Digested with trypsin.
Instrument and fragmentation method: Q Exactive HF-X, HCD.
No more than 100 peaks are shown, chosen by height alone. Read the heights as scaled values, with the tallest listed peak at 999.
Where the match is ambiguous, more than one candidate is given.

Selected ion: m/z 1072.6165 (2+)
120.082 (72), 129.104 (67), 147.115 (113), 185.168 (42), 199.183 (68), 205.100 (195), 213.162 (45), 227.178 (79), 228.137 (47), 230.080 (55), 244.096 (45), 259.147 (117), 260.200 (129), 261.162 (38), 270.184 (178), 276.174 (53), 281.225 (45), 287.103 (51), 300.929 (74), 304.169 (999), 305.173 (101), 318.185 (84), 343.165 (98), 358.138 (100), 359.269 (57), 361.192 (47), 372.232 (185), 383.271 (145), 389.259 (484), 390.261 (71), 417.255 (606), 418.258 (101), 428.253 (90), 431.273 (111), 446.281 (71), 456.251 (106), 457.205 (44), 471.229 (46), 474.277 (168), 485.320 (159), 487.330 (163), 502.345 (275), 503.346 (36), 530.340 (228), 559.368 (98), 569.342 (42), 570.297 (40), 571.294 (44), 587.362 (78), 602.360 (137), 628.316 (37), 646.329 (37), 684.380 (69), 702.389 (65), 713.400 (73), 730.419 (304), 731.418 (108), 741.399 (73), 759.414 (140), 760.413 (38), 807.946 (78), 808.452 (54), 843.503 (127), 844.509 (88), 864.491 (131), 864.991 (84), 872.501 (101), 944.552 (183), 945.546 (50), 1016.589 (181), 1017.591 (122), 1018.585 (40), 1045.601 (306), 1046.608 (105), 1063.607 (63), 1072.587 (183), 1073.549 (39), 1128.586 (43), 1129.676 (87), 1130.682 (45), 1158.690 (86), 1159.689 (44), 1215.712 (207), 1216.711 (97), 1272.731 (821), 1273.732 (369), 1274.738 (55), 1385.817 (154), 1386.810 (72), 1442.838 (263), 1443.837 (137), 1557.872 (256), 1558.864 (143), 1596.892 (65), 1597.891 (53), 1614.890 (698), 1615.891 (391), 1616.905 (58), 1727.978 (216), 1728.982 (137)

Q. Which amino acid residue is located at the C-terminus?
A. K, that is, lysine.

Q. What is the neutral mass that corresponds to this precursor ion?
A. 2143.218 Da, obtained as 2 × (m/z − 1.00728).

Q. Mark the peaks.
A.
Imm-F 120.082
y1-H2O 129.104
y1 147.115
VI-CO internal 185.168
IL-CO internal 199.183
b2 205.100
VI internal 213.162
IL internal 227.178
QV internal 228.137
GN(+0.98)G internal 230.080
QD internal 244.096
y2 260.200
GVI internal 270.184
a3 276.174
b3 304.169
b3 iso1 305.173
DQV internal 343.165
y3 359.269
GVIL internal 383.271
a4 389.259
a4 iso1 390.261
b4 417.255
b4 iso1 418.258
DQVI internal 456.251
QDQV internal 471.229
y4 487.330
a5 502.345
a5 iso1 503.346
b5 530.340
a6 559.368
b6 587.362
y5 602.360
b7-H2O 684.380
b7 702.389
y6 730.419
a8 731.418
b8-H2O 741.399
b8 759.414
b8 iso1 760.413
y16^2 807.946
y16^2 iso1 808.452
y7 843.503
y7 iso1 844.509
y17^2 864.491
y17^2 iso1 864.991
b9 872.501
y8 944.552
y9 1045.601
y9 iso1 1046.608
prec-H2O^2 1063.607
y10 1158.690
y10 iso1 1159.689
y11 1215.712
y11 iso1 1216.711
y12 1272.731
y12 iso1 1273.732
y12 iso2 1274.738
y13 1385.817
y13 iso1 1386.810
y14 1442.838
y14 iso1 1443.837
y15 1557.872
y15 iso1 1558.864
y16-H2O 1596.892
y16-H2O iso1 1597.891
y16 1614.890
y16 iso1 1615.891
y16 iso2 1616.905
y17 1727.978
y17 iso1 1728.982

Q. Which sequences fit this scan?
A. FGVILGN(+0.98)GIGGLTTIQDQVIK, very high, 99%

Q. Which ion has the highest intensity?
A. At m/z 304.169: b3, corresponding to the first 3 residues (FGV), charge 1+.

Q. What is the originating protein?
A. 3-oxoacyl-[acyl-carrier-protein] synthase 2 (fabF, A0AB35FXD6, Leuconostoc gelidum), residues 107 to 127 (not unique: other genes encoding it, 1).

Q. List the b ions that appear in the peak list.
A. b2, b3, b4, b5, b6, b7, b8 and b9.